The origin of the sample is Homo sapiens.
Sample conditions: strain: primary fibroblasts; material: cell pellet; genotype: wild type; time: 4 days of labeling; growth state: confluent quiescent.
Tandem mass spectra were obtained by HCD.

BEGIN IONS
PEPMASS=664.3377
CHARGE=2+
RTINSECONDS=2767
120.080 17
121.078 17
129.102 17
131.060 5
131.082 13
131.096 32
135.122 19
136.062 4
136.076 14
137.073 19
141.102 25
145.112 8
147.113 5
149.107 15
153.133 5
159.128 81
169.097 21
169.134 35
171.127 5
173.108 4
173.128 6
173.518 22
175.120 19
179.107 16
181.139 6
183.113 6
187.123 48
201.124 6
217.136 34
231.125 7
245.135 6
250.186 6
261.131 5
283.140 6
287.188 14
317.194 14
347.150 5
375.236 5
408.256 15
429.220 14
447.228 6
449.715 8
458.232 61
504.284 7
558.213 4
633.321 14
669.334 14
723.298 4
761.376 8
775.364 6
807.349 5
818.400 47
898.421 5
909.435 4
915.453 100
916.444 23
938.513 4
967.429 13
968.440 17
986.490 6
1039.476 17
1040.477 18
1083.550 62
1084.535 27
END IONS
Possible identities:
1. IMPAPGQEETVR (confidence 99%)
PTMs: none
Mass error: +0.5 ppm
Explained intensity: 35%
Cleavages seen: 9 of 11
Source protein: Lipoma-preferred partner (LPP, Q93052)
Residues: 543-554
Protein's organism: Homo sapiens
Measured neutral mass: 1326.661 Da
Order not shown by the fragments: I1-M2, T10-V11
Annotated peaks:
m/z 175.120: y1
m/z 217.136: a2
m/z 245.135: b2
m/z 283.140: int. PGQ
m/z 375.236: y3
m/z 449.715: y8-NH3(2+)
m/z 458.232: y8(2+)
m/z 504.284: y4
m/z 633.321: y5
m/z 761.376: y6
m/z 818.400: y7
m/z 898.421: y8-NH3
m/z 915.453: y8
m/z 986.490: y9
m/z 1083.550: y10